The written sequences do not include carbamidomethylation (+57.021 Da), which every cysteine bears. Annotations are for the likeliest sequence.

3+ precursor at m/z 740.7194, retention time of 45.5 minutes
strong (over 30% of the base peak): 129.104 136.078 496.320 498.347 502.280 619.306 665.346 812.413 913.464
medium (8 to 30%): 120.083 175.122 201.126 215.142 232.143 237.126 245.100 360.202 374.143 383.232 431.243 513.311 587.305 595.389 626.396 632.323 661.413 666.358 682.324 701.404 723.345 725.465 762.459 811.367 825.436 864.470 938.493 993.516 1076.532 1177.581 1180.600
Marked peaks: 175.122 -> y1; 232.143 -> y2; 360.202 -> y3; 431.243 -> y4; 502.280 -> y5; 665.346 -> y6; 812.413 -> y7; 913.464 -> y8; 1076.532 -> y9; 1177.581 -> y10; 513.311 -> b5; 626.396 -> b6; 725.465 -> b7; 682.324 -> y12-H2O(2+); 383.232 -> b8-NH3(2+); 120.083 -> immonium F; 136.078 -> immonium Y
Possible sequences:
1. VADKVLVGGGM[Oxidation]TYTFYAAQGR: very high
PTMs: oxidation on M11
Molecular formula: C99H154N26O30S
Calculated monoisotopic mass: 2219.1045 Da
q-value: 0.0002
Residues the ladder does not order: V1-V5, G8-M11

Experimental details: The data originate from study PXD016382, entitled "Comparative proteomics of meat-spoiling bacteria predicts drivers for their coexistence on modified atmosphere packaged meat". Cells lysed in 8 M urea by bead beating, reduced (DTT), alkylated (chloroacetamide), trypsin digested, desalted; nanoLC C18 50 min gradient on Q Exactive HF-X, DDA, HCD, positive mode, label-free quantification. Sample conditions: material: bacterial cells; medium: meat simulation medium; time: exponential growth phase. Protease used: trypsin. The spectra come from Q Exactive HF-X, and fragmentation was by HCD.